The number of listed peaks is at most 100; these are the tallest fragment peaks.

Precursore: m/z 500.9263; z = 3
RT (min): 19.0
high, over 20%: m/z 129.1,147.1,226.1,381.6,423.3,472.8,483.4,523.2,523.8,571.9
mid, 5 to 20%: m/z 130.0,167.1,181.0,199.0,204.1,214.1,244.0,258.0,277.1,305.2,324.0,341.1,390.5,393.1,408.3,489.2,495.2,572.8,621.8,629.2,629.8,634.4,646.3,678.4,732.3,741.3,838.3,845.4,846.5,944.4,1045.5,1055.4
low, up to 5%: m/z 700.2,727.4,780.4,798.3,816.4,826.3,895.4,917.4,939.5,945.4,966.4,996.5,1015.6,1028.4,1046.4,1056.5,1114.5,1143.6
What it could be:
1. ENDPTVLRSPSTGK [0.99]
PTMs: none | Chemical formula: C62H105N19O24 | Explained intensity: 61% | From protein: acetyl-CoA carboxylase (LOC108715603, A0A1L8HZX3) | Location: 851-864 | Order not shown by the fragments: E1-N2, R8-S9, P10-S11
Labelled peaks:
- 571.9: y11++
- 129.1: y1-H2O
- 523.2: y10++
- 423.3: y8++
- 472.8: y9++
- 226.1: b2-H2O
- 381.6: y11+++
- 147.1: y1
- 629.8: y12++
- 204.1: y2
- 489.2: y5
- 845.4: y8
- 495.2: precursor-H2O+++
- 305.2: y3
- 1045.5: y10
- 341.1: b3-H2O
- 244.0: b2
- 732.3: y7
- 944.4: y9
- 846.5: y8 iso1
- 945.4: y9 iso1
- 1046.4: y10 iso1

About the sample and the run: The sample analysed here came from Xenopus laevis. Proteins were subjected to digestion with trypsin. Note that the data were acquired on Orbitrap Fusion with HCD fragmentation. Fragment masses are of low resolution, good to about 0.5 m/z.